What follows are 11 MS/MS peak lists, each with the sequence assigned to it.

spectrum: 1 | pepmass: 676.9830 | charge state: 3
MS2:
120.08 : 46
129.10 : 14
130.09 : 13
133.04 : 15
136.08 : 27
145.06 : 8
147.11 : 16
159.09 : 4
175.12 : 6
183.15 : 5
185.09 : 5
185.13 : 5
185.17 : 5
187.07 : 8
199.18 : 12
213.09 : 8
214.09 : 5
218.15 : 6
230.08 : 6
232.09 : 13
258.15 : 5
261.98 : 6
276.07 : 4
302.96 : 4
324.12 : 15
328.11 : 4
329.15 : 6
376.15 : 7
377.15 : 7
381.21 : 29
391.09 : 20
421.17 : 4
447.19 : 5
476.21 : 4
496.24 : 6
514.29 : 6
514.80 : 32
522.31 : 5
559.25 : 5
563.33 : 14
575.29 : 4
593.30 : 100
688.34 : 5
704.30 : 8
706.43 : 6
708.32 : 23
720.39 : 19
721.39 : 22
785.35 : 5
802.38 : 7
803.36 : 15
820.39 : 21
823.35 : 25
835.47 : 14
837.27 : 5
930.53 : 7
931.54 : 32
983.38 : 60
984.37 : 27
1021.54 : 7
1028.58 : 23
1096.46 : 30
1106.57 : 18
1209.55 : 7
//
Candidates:
  SGSLFDNVLIC[Carbamidomethyl]DDPDYAK (prob. 99%)
Elemental formula: C88H133N21O32S
Annotated peaks: y1 147.11 | y2 218.15 | y3 381.21 | y4 496.24 | y5 593.30 | y6 708.32 | y7 823.35 | y8 983.38 | y9 1096.46 | y10 1209.55 | b2 145.06 | b3 232.09 | b8 820.39 | y1-H2O 129.10 | y1-NH3 130.09 | y5-H2O 575.29 | b3-H2O 214.09 | b7-NH3 704.30 | b8-H2O 802.38 | b8-NH3 803.36 | int. DP-CO 185.09 | int. DP 213.09 | int. DN 230.08 | int. GSL 258.15 | int. C[Carbamidomethyl]D 276.07 | int. DDP 328.11 | int. DNV 329.15 | int. PDY 376.15 | int. FDN 377.15 | int. C[Carbamidomethyl]DD 391.09 | int. PDYA 447.19 | int. FDNV 476.21 | immonium F 120.08 | immonium C(cam) 133.04 | immonium Y 136.08

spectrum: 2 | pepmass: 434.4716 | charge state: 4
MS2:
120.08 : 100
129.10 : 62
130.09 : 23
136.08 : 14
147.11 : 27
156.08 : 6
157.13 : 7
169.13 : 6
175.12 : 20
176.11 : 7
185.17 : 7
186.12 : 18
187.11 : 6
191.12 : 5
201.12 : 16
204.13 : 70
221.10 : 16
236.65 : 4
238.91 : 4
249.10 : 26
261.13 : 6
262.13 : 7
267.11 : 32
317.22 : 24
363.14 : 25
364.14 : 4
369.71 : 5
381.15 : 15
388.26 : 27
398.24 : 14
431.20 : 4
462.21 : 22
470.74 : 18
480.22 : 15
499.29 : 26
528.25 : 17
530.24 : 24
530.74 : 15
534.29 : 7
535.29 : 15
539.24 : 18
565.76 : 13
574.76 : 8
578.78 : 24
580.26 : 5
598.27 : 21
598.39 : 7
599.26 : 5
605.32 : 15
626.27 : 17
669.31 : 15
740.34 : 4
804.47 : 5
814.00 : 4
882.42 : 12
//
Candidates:
  EHNVPFHTDAAQAIGK (prob. 99%)
Elemental formula: C76H115N23O24
Annotated peaks: y1 147.11 | y2 204.13 | y3 317.22 | y4 388.26 | b2 267.11 | b3 381.15 | b4 480.22 | b7++ 431.20 | b9++ 539.24 | b10++ 574.76 | y1-H2O 129.10 | y1-NH3 130.09 | y2-H2O 186.12 | y2-NH3 187.11 | y5-NH3 499.29 | b2-H2O 249.10 | b3-H2O 363.14 | b4-H2O 462.21 | b9-H2O++ 530.24 | b9-NH3++ 530.74 | b10-H2O++ 565.76 | int. PFHTD 598.27 | immonium F 120.08

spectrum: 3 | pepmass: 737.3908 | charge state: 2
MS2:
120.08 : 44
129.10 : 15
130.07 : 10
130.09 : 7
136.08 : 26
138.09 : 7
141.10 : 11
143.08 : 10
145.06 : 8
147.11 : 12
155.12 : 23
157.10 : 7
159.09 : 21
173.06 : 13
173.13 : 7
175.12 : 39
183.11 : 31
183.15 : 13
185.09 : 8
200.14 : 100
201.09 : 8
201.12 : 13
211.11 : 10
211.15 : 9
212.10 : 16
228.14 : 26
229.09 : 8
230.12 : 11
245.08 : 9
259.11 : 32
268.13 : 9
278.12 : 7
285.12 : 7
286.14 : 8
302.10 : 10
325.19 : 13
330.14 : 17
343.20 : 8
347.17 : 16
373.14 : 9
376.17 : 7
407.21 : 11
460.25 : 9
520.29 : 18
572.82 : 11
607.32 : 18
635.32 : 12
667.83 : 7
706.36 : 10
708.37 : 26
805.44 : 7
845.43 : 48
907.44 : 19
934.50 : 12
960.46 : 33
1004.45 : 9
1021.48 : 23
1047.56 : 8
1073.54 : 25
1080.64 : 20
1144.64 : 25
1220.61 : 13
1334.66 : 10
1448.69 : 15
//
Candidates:
  SGNAPLEEVVM[Oxidation]ALK (prob. 90%)
Elemental formula: C63H108N16O22S
Annotated peaks: y1 147.11 | y8 934.50 | y10 1144.64 | y10++ 572.82 | b2 145.06 | b3 259.11 | b4 330.14 | y1-H2O 129.10 | y1-NH3 130.09 | y10-CH4SO 1080.64

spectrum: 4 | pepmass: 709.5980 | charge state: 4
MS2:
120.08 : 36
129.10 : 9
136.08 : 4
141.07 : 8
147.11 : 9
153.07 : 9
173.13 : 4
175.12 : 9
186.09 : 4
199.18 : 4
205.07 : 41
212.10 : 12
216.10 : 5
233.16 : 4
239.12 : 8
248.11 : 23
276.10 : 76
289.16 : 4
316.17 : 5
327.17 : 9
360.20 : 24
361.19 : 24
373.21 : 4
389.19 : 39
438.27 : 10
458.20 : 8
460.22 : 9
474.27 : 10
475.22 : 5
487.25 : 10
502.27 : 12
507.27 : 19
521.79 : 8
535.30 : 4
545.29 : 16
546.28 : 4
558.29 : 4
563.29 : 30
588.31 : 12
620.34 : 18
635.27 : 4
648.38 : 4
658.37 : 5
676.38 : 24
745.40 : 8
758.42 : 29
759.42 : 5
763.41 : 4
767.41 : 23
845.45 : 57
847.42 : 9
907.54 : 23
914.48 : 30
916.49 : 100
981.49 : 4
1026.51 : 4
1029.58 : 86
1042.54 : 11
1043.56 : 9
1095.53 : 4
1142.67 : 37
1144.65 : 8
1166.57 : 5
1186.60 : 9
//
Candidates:
  HTGPGILSM[Oxidation]ANAGPNTNGSQFFIC[Carbamidomethyl]TVK (prob. 99%)
Elemental formula: C122H191N35O39S2
Annotated peaks: y1 147.11 | y4 507.27 | y5 620.34 | y6 767.41 | y7 914.48 | y8 1042.54 | y10 1186.60 | b2 239.12 | b6 563.29 | b7 676.38 | b8 763.41 | b10 981.49 | b11 1095.53 | b12 1166.57 | y1-H2O 129.10 | b6-H2O 545.29 | b7-H2O 658.37 | b8-H2O 745.40 | b8-H2O++ 373.21 | a6 535.30 | a7 648.38 | int. GPG 212.10 | immonium F 120.08

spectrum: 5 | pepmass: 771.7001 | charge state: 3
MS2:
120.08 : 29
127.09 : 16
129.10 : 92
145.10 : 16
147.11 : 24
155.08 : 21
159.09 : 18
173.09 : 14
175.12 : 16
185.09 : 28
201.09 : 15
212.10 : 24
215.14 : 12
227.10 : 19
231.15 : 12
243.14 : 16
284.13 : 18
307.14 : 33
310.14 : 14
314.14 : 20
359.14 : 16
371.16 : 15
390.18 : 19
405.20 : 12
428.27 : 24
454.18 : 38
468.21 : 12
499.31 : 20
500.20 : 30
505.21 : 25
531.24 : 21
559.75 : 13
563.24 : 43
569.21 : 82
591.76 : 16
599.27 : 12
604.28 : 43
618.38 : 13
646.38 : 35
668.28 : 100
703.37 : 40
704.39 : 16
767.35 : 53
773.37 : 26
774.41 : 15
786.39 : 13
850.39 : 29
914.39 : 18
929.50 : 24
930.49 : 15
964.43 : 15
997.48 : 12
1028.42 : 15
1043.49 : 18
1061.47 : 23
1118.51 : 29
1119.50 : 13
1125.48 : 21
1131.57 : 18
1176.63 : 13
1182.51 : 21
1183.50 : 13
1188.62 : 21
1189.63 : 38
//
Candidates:
  KIWAFGPETTGPNM[Oxidation]VVDM[Oxidation]C[Carbamidomethyl]K (prob. 99%)
Elemental formula: C101H157N25O31S3
Organism: Arabidopsis thaliana
Annotated peaks: y1 147.11 | y2 307.14 | y3 454.18 | y4 569.21 | y5 668.28 | y6 767.35 | y7 914.39 | y8 1028.42 | y9 1125.48 | y9++ 563.24 | y10 1182.51 | y10++ 591.76 | b3 428.27 | b4 499.31 | b5 646.38 | b8 929.50 | b11 1188.62 | y1-H2O 129.10 | y3-CH4SO 390.18 | y4-CH4SO 505.21 | y5-CH4SO 604.28 | y7-CH4SO 850.39 | y8-CH4SO 964.43 | y9-CH4SO++ 531.24 | y10-CH4SO 1118.51 | y10-CH4SO++ 559.75 | a5 618.38 | int. GP-CO 127.09 | int. GP 155.08 | int. PN 212.10 | int. PE 227.10 | int. GPE 284.13 | int. PNM[Oxidation] 359.14 | int. WAF 405.20 | immonium F 120.08 | immonium W 159.09

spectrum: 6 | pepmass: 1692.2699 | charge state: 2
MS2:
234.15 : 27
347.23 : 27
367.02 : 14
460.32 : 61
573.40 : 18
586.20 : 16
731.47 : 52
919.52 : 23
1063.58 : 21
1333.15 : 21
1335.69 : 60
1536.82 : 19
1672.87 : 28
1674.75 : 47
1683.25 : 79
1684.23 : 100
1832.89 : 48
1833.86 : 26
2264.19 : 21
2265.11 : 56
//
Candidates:
  EAENC[Carbamidomethyl]DC[Carbamidomethyl]LQGFQVC[Carbamidomethyl]HSLGGGTGSGMGTLLISK (prob. 90%)
Elemental formula: C138H223N41O50S4
Annotated peaks: y2 234.15 | y3 347.23 | y4 460.32 | y5 573.40 | y7 731.47 | y9 919.52 | y11 1063.58 | y15 1335.69 | y18 1672.87 | y19 1832.89 | y26++ 1333.15 | b5-H2O 586.20 | precursor-H2O++ 1683.25

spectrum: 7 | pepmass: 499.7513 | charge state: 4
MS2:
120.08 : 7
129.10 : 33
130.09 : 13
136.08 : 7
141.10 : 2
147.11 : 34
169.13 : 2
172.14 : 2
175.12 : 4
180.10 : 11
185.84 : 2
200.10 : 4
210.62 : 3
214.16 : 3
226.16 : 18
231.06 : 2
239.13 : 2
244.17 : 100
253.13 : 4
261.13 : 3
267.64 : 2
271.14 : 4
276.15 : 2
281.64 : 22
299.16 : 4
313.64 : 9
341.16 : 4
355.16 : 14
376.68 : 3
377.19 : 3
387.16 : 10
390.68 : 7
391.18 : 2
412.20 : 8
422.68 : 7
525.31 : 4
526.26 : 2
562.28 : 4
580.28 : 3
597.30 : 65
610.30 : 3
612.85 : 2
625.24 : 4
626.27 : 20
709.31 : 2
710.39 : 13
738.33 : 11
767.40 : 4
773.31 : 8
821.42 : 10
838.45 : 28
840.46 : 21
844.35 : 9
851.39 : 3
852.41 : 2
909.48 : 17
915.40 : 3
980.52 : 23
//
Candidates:
  GVHAM[Oxidation]GGM[Oxidation]AAQIPIRDDPK (prob. 90%)
Elemental formula: C83H138N26O27S2
Annotated peaks: y1 147.11 | y2 244.17 | y3++ 180.10 | y7 840.46 | b7 626.27 | b7++ 313.64 | b8 773.31 | b8++ 387.16 | b9 844.35 | b9++ 422.68 | b10 915.40 | y1-NH3 130.09 | y2-H2O 226.16 | b3-H2O 276.15 | b7-CH4SO 562.28 | b8-CH4SO 709.31 | b10-CH4SO 851.39 | a2 129.10 | int. AQ 200.10 | int. AAQ 271.14 | int. PIRDD 597.30

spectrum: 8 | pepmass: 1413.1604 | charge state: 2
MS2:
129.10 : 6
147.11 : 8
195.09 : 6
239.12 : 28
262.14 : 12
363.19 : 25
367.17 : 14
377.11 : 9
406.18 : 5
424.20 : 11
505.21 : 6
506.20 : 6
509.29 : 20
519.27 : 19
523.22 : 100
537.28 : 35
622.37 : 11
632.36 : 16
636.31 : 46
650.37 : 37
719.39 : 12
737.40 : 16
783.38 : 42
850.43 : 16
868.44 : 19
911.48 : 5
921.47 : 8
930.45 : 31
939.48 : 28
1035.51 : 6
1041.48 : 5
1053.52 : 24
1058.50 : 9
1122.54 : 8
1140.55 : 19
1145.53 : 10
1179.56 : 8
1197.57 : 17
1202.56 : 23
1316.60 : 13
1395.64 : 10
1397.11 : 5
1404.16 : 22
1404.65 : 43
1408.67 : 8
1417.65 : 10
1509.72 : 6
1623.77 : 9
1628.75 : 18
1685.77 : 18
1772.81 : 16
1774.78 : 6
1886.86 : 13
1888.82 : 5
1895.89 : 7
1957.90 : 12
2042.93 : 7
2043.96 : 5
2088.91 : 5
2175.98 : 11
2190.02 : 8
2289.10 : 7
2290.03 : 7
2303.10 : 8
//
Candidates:
  HTGAGILSMANSGPNTNGSQFFIC[Carbamidomethyl]TDK (prob. 99%)
Elemental formula: C119H185N35O41S2
Organism: Arabidopsis thaliana
Annotated peaks: y1 147.11 | y2 262.14 | y3 363.19 | y4 523.22 | y5 636.31 | y6 783.38 | y7 930.45 | y8 1058.50 | y9 1145.53 | y10 1202.56 | y11 1316.60 | y12 1417.65 | y14 1628.75 | y15 1685.77 | y16 1772.81 | y17 1886.86 | y18 1957.90 | y19 2088.91 | y20 2175.98 | b2 239.12 | b4 367.17 | b5 424.20 | b6 537.28 | b7 650.37 | b8 737.40 | b9 868.44 | b10 939.48 | b11 1053.52 | b12 1140.55 | b13 1197.57 | b15 1408.67 | b16 1509.72 | b17 1623.77 | b20 1895.89 | b21 2042.93 | b22 2190.02 | b23 2303.10 | y1-H2O 129.10 | y4-H2O 505.21 | y4-NH3 506.20 | y8-NH3 1041.48 | b5-H2O 406.18 | b6-H2O 519.27 | b7-H2O 632.36 | b8-H2O 719.39 | b9-H2O 850.43 | b10-H2O 921.47 | b11-H2O 1035.51 | b12-H2O 1122.54 | b13-H2O 1179.56 | a6 509.29 | a7 622.37 | a10 911.48 | precursor-H2O++ 1404.16 | precursor-NH3++ 1404.65 | int. C[Carbamidomethyl]TD 377.11

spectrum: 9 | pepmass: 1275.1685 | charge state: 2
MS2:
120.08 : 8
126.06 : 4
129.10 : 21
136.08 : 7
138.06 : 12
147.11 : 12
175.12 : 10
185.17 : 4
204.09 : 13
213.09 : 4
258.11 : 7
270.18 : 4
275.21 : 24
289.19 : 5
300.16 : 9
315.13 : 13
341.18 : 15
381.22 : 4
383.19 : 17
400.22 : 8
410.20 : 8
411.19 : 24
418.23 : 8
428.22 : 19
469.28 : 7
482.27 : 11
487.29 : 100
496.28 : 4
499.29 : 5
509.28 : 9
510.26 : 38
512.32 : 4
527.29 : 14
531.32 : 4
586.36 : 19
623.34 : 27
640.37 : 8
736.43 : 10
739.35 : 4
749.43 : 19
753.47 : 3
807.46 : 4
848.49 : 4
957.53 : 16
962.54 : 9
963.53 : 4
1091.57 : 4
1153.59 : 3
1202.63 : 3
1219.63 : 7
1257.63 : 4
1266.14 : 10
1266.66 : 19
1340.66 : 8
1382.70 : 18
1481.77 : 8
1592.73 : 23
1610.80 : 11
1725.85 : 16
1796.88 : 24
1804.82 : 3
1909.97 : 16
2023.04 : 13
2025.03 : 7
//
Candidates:
  QEGLVLLADEVYQENVYVPDKK (prob. 99%)
Elemental formula: C115H181N27O38
Annotated peaks: y1 147.11 | y2 275.21 | y4 487.29 | y5 586.36 | y6 749.43 | y7 848.49 | y8 962.54 | y9 1091.57 | y11 1382.70 | y12 1481.77 | y13 1610.80 | y14 1725.85 | y15 1796.88 | y16 1909.97 | y17 2023.04 | b2 258.11 | b3 315.13 | b4 428.22 | b5 527.29 | b6 640.37 | y1-H2O 129.10 | y4-H2O 469.28 | y21-NH3++ 1202.63 | b4-H2O 410.20 | b4-NH3 411.19 | b5-H2O 509.28 | b5-NH3 510.26 | b6-NH3 623.34 | b7-NH3 736.43 | b8-NH3 807.46 | a4 400.22 | a5 499.29 | precursor-NH3++ 1266.66 | int. PD 213.09 | int. GLV 270.18 | int. EGL 300.16 | int. PDK 341.18 | immonium Y 136.08

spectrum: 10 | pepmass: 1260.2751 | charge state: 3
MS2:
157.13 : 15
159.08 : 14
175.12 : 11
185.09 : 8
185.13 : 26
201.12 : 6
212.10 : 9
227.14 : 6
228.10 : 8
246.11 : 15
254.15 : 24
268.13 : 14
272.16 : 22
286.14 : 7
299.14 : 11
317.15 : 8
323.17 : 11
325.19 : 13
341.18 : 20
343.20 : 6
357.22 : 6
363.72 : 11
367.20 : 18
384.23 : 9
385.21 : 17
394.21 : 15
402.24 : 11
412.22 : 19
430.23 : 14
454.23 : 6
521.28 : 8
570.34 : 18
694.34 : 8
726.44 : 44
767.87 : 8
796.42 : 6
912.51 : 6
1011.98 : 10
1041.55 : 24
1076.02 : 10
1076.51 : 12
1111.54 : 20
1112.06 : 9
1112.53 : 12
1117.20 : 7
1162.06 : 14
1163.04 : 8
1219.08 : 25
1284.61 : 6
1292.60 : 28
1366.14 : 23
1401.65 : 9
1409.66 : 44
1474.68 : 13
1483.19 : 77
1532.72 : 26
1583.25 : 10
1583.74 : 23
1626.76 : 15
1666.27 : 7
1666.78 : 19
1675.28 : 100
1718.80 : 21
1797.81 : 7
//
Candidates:
  LASASPSTVFSFFNTAQSNSSLFSSGDEADRPANIR (prob. 99%)
Elemental formula: C163H248N46O58
Annotated peaks: y1 175.12 | y3 402.24 | y5 570.34 | y6 726.44 | y6++ 363.72 | y8 912.51 | y9 1041.55 | y9++ 521.28 | y13++ 694.34 | y14++ 767.87 | y19++ 1011.98 | y20++ 1076.02 | y21++ 1111.54 | y22++ 1162.06 | y23++ 1219.08 | y24++ 1292.60 | y25++ 1366.14 | y26++ 1409.66 | y27++ 1483.19 | y28++ 1532.72 | y29++ 1583.25 | y30++ 1626.76 | y31++ 1675.28 | y32++ 1718.80 | y34++ 1797.81 | b2 185.13 | b3 272.16 | b4 343.20 | b5 430.23 | y27-NH3++ 1474.68 | y31-H2O++ 1666.27 | y31-NH3++ 1666.78 | b3-H2O 254.15 | b4-H2O 325.19 | b5-H2O 412.22 | b9-H2O 796.42 | a2 157.13 | int. AS 159.08 | int. SP 185.09 | int. TV 201.12 | int. SAS-H2O 228.10 | int. SAS 246.11 | int. PST-H2O 268.13 | int. PST 286.14 | int. ASAS 317.15 | int. PSTV 385.21 | y29++ 13C 1583.74

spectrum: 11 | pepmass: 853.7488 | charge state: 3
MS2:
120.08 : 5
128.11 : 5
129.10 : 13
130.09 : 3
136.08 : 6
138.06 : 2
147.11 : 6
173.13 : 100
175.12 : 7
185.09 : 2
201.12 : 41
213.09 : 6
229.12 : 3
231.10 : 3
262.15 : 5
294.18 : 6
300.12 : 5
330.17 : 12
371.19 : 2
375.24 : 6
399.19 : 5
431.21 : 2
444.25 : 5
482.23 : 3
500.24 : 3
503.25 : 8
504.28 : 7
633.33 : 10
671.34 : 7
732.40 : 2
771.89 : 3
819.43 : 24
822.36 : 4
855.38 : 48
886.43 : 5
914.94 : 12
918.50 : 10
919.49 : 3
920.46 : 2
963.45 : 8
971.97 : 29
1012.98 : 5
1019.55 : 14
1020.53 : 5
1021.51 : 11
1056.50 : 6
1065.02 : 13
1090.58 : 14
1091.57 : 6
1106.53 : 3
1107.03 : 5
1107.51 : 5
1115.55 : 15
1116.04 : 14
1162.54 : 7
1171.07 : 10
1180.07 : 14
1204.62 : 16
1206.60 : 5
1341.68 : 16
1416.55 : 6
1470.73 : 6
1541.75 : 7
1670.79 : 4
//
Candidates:
  TVETSVNGTEAEHNATVSVEEISR (prob. 99%)
Elemental formula: C104H171N31O44
Annotated peaks: y1 175.12 | y2 262.15 | y3 375.24 | y4 504.28 | y5 633.33 | y6 732.40 | y7 819.43 | y8 918.50 | y9 1019.55 | y10 1090.58 | y11 1204.62 | y12 1341.68 | y12++ 671.34 | y13 1470.73 | y14 1541.75 | y15 1670.79 | y16++ 886.43 | y17++ 914.94 | y18++ 971.97 | y19++ 1021.51 | y20++ 1065.02 | y21++ 1115.55 | y22++ 1180.07 | b2 201.12 | b3 330.17 | b4 431.21 | y18-NH3++ 963.45 | y19-NH3++ 1012.98 | y20-NH3++ 1056.50 | y21-H2O++ 1106.53 | y21-NH3++ 1107.03 | y22-H2O++ 1171.07 | b5-H2O 500.24 | a2 173.13 | int. ET-H2O 213.09 | int. VE 229.12 | int. ET 231.10

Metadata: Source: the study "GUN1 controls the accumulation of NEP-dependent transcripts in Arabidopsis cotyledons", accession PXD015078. The specimen is from Arabidopsis thaliana. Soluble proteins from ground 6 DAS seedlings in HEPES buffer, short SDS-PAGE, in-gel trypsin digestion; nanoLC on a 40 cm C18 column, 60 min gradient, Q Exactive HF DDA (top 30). The enzyme used for digestion was trypsin.